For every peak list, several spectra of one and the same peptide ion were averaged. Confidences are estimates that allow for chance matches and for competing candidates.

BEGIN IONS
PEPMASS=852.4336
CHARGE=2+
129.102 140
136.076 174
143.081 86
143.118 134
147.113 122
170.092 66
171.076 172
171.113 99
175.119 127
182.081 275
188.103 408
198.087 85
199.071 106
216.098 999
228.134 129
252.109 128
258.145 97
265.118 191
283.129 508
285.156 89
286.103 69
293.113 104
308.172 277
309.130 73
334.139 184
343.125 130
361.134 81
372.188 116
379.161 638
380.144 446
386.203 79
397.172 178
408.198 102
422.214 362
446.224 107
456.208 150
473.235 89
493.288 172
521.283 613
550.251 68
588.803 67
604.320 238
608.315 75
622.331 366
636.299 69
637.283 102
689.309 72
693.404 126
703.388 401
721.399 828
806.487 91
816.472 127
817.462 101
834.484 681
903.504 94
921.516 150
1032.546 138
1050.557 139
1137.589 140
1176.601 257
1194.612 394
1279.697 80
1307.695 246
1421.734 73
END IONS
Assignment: LGHNVTVISESGINTY
Confidence: 99%
PTMs: none; Formula: C74H118N20O26; Calculated monoisotopic mass: 1702.8526 Da; Intensity explained: 86%; Residues whose order the peaks leave open: L1-G2
Explained peaks: internal NT (216.10) | b7 (721.40) | b8 (834.48) | y3-H2O (379.16) | b5 (521.28) | y2 (283.13) | y3-NH3 (380.14) | internal NT-CO (188.10) | b7-H2O (703.39) | b12 (1194.61) | b6 (622.33) | b4 (422.21) | b3 (308.17) | y1 (182.08) | b12-H2O (1176.60) | b13 (1307.70) | b6-H2O (604.32) | y2-H2O (265.12) | y3 (397.17) | Imm-Y (136.08) | a5 (493.29) | b9 (921.52) | b11 (1137.59) | b10 (1050.56) | b10-H2O (1032.55) | a2 (143.12) | internal IN (228.13) | internal HN (252.11) | b8-H2O (816.47) | a7 (693.40) | internal SGIN (372.19) | y6-NH3 (637.28) | internal GHNV (408.20) | b8-NH3 (817.46) | b2 (171.11) | internal SGI (258.15) | b9-H2O (903.50) | a8 (806.49) | internal GIN (285.16) | internal NT-H2O (198.09) | internal SESG (361.13) | a13 (1279.70) | internal GINT (386.20) | b14 (1421.73) | internal GHN (309.13) | y6-H2O (636.30) | y5-NH3 (550.25) | b12-H2O++ (588.80)

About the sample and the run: Sampled organism(s): Escherichia coli. Fragmentation type: HCD.